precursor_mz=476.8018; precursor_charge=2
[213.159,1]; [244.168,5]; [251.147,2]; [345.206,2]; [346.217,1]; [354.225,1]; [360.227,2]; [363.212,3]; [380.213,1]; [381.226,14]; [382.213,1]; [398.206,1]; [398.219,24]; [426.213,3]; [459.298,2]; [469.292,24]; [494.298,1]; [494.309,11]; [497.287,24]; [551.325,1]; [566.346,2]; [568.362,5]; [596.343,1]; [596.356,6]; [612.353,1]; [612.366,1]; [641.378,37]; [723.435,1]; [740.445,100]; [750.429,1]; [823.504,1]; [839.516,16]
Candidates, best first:
1. LVVFLHPK	confident
Bonds covered: 6 of 7; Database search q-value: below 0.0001; Protein: Methylmalonyl-CoA epimerase (mce, A0A3M7LE78); Position in protein: 111-118; Organism: Chryseobacterium nematophagum; Measured neutral mass: 951.589 Da; Order not shown by the fragments: P7-K8
Annotated peaks:
[213.159,1] "b2"; [244.168,5] "y2"; [251.147,2] "unknown"; [345.206,2] "unknown"; [346.217,1] "b6-H2O 2+"; [354.225,1] "unknown"; [360.227,2] "internal VFL"; [363.212,3] "y3-H2O"; [380.213,1] "unknown"; [381.226,14] "y3"; [382.213,1] "unknown"; [398.206,1] "unknown"; [398.219,24] "internal FLH"; [426.213,3] "unknown"; [459.298,2] "b4"; [469.292,24] "unknown"; [494.298,1] "unknown"; [494.309,11] "y4"; [497.287,24] "internal VFLH"; [551.325,1] "unknown"; [566.346,2] "unknown"; [568.362,5] "unknown"; [596.343,1] "unknown"; [596.356,6] "unknown"; [612.353,1] "unknown"; [612.366,1] "unknown"; [641.378,37] "y5"; [723.435,1] "unknown"; [740.445,100] "y6"; [750.429,1] "unknown"; [823.504,1] "unknown"; [839.516,16] "y7"

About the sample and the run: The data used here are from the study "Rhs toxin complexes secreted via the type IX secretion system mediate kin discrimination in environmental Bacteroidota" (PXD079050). Taxon: Chryseobacterium nematophagum. enzyme=trypsin. The measurements were made on timsTOF HT.